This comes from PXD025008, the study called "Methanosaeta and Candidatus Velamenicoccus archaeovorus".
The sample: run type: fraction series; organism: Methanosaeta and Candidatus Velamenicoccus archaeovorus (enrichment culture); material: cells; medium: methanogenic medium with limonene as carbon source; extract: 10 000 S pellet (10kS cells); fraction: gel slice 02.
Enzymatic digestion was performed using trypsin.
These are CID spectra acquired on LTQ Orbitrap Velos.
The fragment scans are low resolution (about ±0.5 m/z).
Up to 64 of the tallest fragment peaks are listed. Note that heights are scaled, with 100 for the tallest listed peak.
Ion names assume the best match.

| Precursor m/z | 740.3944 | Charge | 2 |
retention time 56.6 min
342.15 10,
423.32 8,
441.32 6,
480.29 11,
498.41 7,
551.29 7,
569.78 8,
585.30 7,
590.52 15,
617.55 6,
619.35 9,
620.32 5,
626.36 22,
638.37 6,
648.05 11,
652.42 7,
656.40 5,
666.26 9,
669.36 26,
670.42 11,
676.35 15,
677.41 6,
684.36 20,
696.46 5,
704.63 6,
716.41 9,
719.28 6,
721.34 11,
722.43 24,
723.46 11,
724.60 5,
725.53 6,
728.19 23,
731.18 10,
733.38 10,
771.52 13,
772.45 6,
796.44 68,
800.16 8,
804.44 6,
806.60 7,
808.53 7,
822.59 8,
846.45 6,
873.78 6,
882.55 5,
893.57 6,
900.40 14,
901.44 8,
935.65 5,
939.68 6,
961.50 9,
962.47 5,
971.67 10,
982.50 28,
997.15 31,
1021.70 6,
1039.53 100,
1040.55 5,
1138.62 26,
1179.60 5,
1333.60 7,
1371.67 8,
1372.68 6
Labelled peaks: {"551.29": "y5", "652.42": "y6 +T", "796.44": "y8 +GS", "982.50": "y9 +W", "1039.53": "y10 +G", "1138.62": "y11 +V", "569.78": "y11++", "626.36": "y12++ +L", "676.35": "y13++ +V", "342.15": "b3 +EVL", "441.32": "b4 +V", "498.41": "b5 +G", "684.36": "b6 +W", "1333.60": "b13", "721.34": "y7-H2O", "722.43": "y7-NH3", "423.32": "b4-H2O", "480.29": "b5-H2O", "666.26": "b6-H2O", "656.40": "a6", "723.46": "y7-NH3 M+1", "1040.55": "y10 M+1"}
Proposed peptide: EVLVGWGSTYGALK (0.99)
PTMs: none | Molecular formula: C69H106N16O20 | Theoretical neutral mass: 1478.7769 Da | Precursor mass error: -1.8 ppm | Explained intensity: 53% | Cleavages seen: 9 of 13 | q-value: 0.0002